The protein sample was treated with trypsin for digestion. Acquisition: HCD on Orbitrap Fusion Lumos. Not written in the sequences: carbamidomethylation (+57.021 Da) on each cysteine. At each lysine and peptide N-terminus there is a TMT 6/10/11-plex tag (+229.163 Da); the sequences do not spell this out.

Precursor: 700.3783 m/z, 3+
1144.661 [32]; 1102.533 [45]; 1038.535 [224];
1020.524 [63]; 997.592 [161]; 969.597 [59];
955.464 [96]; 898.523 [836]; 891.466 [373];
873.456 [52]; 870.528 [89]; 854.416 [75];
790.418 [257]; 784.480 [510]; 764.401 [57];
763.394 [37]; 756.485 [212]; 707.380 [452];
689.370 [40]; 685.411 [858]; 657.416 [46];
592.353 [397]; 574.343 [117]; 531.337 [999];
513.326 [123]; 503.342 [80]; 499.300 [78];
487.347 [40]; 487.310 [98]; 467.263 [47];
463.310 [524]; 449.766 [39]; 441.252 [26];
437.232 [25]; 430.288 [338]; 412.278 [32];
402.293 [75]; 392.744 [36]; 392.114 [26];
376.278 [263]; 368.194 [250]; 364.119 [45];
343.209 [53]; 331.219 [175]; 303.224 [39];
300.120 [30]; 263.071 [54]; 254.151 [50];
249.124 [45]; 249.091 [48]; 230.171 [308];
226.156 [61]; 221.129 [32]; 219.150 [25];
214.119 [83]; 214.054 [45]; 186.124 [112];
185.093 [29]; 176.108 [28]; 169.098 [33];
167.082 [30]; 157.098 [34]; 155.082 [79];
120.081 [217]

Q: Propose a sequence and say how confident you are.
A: TVTPGVNVFTM[+15.9949]DESK - high

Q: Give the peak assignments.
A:
mz,ion
120.081,immonium F
155.082,internal PG
157.098,internal GV
186.124,internal VN-28
214.119,internal VN
221.129,internal FT-28
230.171,cleaved tag
249.091,internal TM[+15.9949]
249.124,internal FT
254.151,internal PGV
263.071,internal M[+15.9949]D
303.224,a1
331.219,b1
364.119,internal TM[+15.9949]D
368.194,internal PGVN
376.278,y1
392.114,internal M[+15.9949]DE
402.293,a2
412.278,b2-18
430.288,b2
463.310,y2
467.263,internal PGVNV
503.342,a3
513.326,b3-18
531.337,b3
574.343,y3-18
592.353,y3
657.416,a5
685.411,b5
689.370,y4-18
707.380,y4
756.485,a6
784.480,b6
790.418,y5-64
854.416,y5
870.528,a7
891.466,y6-64
898.523,b7
955.464,y6
969.597,a8
997.592,b8
1038.535,y7-64
1102.533,y7
1144.661,b9